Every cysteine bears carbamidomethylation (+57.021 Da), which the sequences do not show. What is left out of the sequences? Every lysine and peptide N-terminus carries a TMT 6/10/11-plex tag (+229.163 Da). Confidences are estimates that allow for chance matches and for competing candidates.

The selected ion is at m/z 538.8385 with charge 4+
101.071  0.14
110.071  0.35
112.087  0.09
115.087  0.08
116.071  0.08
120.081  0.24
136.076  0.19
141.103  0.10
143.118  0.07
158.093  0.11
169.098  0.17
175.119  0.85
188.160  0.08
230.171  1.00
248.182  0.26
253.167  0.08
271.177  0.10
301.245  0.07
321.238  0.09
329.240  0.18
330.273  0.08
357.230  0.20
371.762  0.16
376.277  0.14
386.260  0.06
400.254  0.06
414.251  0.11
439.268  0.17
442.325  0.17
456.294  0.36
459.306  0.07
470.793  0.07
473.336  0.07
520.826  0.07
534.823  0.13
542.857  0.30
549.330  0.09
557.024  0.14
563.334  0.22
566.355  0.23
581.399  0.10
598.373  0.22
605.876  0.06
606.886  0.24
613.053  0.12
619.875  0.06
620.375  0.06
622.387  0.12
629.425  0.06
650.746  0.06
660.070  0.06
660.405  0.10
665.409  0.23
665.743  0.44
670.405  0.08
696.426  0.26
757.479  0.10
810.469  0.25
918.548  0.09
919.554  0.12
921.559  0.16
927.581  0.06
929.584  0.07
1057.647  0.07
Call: VLRDNIQGITKPAIR (99%)
Molecular formula: C90[13C]8H172N26[15N]2O25 | Share of listed intensity explained: 59% | Bonds covered: 12 of 14 | Source protein: Histone H4 (H4c1, P62806) | Residues: 22-36 | Species: Mus musculus | Order not fixed by the main ion series: R3-D4, P12-A13
Labelled peaks:
- immonium Q, 101.07
- immonium R-NH3, 112.09
- internal PA-CO, 141.10
- y1-NH3, 158.09
- internal PA, 169.10
- y1, 175.12
- intact tag, 230.17
- y2-NH3, 271.18
- a1, 301.25
- b1, 329.24
- b4^2, 357.23
- b5^2, 414.25
- y4-NH3, 439.27
- b2, 442.33
- y4, 456.29
- b6^2, 470.79
- b7^2, 534.82
- y8^2, 542.86
- b8^2, 563.33
- b11^3, 566.36
- b3-NH3, 581.40
- y9-NH3^2, 598.37
- y9^2, 606.89
- b9^2, 619.88
- b9^2 13C, 620.38
- b13^3, 622.39
- b10^2, 670.41
- b4-NH3, 696.43
- b5-NH3, 810.47

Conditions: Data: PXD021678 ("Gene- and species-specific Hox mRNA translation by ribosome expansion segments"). Sample: Mus musculus. Conditions of this sample: strain: C3H/10T1/2; material: cell lysate; extract: 4xS1m aptamer RNA pulldown, RNase A eluate. Proteins were proteolysed with trypsin. Run on LTQ Orbitrap Elite, fragmented with HCD.